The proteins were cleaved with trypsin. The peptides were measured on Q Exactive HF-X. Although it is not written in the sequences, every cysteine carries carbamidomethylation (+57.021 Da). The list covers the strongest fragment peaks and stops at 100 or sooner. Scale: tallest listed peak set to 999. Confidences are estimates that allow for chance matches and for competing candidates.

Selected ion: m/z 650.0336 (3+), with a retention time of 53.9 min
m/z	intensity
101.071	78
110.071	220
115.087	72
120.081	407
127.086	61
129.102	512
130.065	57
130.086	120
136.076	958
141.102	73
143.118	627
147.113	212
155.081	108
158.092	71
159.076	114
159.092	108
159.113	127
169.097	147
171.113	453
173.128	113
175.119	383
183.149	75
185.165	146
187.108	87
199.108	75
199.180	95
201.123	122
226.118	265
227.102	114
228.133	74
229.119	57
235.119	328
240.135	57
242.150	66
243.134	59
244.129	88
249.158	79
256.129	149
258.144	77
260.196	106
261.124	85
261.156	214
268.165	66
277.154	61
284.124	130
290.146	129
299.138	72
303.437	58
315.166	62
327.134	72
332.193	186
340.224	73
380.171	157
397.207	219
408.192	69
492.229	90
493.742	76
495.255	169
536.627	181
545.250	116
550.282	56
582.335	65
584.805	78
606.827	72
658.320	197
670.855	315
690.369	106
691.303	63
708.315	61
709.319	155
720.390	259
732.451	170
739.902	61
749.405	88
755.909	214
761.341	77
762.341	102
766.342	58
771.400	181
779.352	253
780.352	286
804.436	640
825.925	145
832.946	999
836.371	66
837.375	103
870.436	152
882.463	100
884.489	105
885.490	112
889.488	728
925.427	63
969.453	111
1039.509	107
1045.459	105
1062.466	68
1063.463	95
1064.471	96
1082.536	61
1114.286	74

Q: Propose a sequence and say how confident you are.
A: AVLGPAVQLLPWQREDR 0.99

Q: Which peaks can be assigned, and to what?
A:
832.946,y14++
889.488,y15++
804.436,y13++
143.118,a2
171.113,b2
175.119,y1
670.855,y10++
226.118,internal GPA
720.390,y11++
755.909,y12++
290.146,y2
969.453,y7-NH3
159.092,imm. W
101.071,imm. Q
493.742,y7++
606.827,y9++
158.092,y1-NH3
268.165,internal LGP
1082.536,y8-NH3
550.282,y8++

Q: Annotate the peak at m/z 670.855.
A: Ion y10++ is the peak at m/z 670.855: the last 10 residues (QLLPWQREDR), charge 2+.

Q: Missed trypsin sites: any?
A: The chain stayed uncut after R14, which makes 1.

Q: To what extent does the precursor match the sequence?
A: The m/z calculates to 650.0303, so the error is +5.1 ppm.